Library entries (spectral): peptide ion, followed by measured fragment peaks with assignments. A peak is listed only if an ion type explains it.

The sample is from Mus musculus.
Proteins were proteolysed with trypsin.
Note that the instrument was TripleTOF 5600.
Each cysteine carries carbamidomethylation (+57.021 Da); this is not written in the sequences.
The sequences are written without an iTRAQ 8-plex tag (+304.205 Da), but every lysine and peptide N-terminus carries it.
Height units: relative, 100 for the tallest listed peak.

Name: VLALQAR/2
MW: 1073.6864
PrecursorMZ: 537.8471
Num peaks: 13
158.090 10 y1-NH3
175.117 23 y1
229.127 6 y2-NH3
305.212 15 whole tag
357.194 6 y3-NH3
404.280 31 b1
487.296 8 y4
517.358 11 b2
558.339 17 y5
588.405 11 b3
671.428 28 y6
701.486 8 b4
1074.690 100 prec
P(correct): 0.85
Alternatives: VLAIQAR - 0.10

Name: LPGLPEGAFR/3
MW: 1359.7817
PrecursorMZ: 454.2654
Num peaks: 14
158.091 19 y1-NH3
175.119 39 y1
284.127 17 internal-PEG
305.161 15 y2-NH3
322.194 14 y2
390.302 21 a1
418.291 88 b1
433.222 8 y4-NH3
450.247 57 y4
561.284 8 y5-H2O
562.272 17 y5-NH3
572.378 32 b3
579.279 52 y5
676.344 100 y6
P(correct): 0.99